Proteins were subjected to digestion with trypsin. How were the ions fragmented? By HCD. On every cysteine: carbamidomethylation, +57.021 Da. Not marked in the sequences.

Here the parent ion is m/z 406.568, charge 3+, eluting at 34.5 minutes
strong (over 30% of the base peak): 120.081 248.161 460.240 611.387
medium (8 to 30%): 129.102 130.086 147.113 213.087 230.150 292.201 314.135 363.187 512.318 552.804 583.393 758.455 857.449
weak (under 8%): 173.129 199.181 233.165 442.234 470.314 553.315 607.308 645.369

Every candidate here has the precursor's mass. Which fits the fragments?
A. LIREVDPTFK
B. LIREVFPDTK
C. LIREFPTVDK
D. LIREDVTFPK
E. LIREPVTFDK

B

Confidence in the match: almost certain
Interpreted peaks: 120.08 = imm. F, 129.10 = y1-H2O, 130.09 = y1-NH3, 147.11 = y1, 199.18 = a2, 213.09 = internal-PD, 230.15 = y2-H2O, 248.16 = y2, 314.14 = internal-PDT, 363.19 = y3, 460.24 = y4, 512.32 = b4, 552.80 = y9++, 583.39 = a5, 607.31 = y5, 611.39 = b5, 758.46 = b6